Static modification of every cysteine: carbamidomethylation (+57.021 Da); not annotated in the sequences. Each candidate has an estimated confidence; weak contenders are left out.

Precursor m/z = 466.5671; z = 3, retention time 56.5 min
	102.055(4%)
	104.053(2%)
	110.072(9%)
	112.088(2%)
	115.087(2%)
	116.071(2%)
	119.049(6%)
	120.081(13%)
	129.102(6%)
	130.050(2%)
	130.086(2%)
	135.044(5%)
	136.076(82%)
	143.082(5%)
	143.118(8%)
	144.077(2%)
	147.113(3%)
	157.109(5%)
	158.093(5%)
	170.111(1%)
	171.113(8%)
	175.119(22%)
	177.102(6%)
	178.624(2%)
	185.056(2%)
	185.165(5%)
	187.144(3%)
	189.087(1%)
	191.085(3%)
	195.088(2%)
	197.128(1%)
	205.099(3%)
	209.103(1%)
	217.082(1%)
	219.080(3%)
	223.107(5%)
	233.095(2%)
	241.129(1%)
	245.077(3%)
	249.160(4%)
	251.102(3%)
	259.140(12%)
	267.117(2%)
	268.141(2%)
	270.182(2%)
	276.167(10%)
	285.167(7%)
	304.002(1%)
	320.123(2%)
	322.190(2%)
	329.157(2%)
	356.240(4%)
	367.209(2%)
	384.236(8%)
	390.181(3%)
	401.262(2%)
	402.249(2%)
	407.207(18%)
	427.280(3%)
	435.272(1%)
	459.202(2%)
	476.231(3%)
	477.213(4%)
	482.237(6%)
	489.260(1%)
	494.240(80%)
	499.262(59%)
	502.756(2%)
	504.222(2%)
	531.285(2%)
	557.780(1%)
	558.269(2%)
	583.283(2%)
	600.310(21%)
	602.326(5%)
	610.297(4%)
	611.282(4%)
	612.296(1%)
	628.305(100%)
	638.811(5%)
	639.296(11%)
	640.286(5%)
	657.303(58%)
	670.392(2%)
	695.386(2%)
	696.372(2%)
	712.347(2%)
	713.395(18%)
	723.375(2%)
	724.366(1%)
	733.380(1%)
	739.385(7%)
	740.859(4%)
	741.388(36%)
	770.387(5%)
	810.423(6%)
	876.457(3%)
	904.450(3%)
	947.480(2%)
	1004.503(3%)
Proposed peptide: RQVDELYSMTR
Confidence: 99%
Runners-up: none
Chemical formula: C58H96N18O20S; Calculated monoisotopic mass: 1396.6769 Da; Precursor mass error: +1.8 ppm; Matched intensity: 78%; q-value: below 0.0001; Observed mass: 1396.679 Da
Identified fragments:
175.119 → y1
276.167 → y2
407.207 → y3
494.240 → y4
657.303 → y5
329.157 → y5 2+
770.387 → y6
285.167 → b2
384.236 → b3
499.262 → b4
628.305 → b5
741.388 → b6
904.450 → b7
612.296 → b10 2+
157.109 → y1-H2O
158.093 → y1-NH3
259.140 → y2-NH3
390.181 → y3-NH3
476.231 → y4-H2O
477.213 → y4-NH3
639.296 → y5-H2O
268.141 → b2-NH3
367.209 → b3-NH3
482.237 → b4-NH3
241.129 → b4-H2O 2+
610.297 → b5-H2O
611.282 → b5-NH3
723.375 → b6-H2O
724.366 → b6-NH3
356.240 → a3
600.310 → a5
713.395 → a6
876.457 → a7
191.085 → internal-SM-CO
205.099 → internal-MT-CO
217.082 → internal-DE-CO
219.080 → internal-SM
223.107 → internal-YS-CO
233.095 → internal-MT
245.077 → internal-DE
251.102 → internal-YS
102.055 → E immonium
104.053 → M immonium
112.088 → R-NH3 immonium
136.076 → Y immonium

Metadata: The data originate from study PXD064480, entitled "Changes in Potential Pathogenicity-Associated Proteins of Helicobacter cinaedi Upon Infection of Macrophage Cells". The specimen is from Helicobacter cinaedi CCUG 18818 = ATCC BAA-847. Proteome of Helicobacter cinaedi strain BAA-847 was profiled under standard culture conditions and after 24 h infection of M1-type macrophages derived from donor blood, to find proteins linked to pathogenicity and foam cell formation. Recorded for this sample: strain: ATCC BAA-847. The peptides result from digestion with trypsin. Analysis was carried out on Q Exactive HF.